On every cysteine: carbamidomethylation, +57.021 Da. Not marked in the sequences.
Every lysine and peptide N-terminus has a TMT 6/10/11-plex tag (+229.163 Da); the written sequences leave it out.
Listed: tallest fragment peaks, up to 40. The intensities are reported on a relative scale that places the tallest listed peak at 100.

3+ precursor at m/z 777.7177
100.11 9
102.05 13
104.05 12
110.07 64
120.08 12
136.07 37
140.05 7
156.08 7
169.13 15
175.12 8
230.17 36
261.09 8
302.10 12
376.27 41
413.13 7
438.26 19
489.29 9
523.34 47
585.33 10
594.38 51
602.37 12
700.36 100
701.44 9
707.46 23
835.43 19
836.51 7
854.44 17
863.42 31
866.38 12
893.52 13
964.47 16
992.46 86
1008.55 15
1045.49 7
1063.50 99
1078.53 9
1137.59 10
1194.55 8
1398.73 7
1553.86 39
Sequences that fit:
  AHFDYEAMEDGELAFK [99%]
Modifications: only the fixed ones | Chemical formula: C100[13C]8H157N21[15N]2O32S | Monoisotopic mass: 2330.1295 Da | Mass error: +0.8 ppm | Explained intensity: 83% | Cleavages seen: 14 of 15 | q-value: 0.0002 | Protein: Tight junction protein ZO-1 (NEMVEDRAFT_v1g242549, A7S398)
Fragment annotation: y1 (376.27); y2 (523.34); y3 (594.38); y4 (707.46); y5 (836.51); y6 (893.52); y7 (1008.55); y8 (1137.59); b2 (438.26); b3 (585.33); b4 (700.36); b5 (863.42); b6 (992.46); b7 (1063.50); b8 (1194.55); b7-18 (1045.49); a5 (835.43); a6 (964.47); internal-ME (261.09); internal-EDG (302.10); E immonium (102.05); M immonium (104.05); H immonium (110.07); F immonium (120.08); Y immonium (136.07); intact tag (230.17)

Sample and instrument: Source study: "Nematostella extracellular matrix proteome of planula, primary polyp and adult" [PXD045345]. The sample comes from Nematostella vectensis. Conditions of this sample: material: decellularized mesoglea (extracellular matrix). The protein sample was treated with trypsin for digestion. MS used: Q Exactive.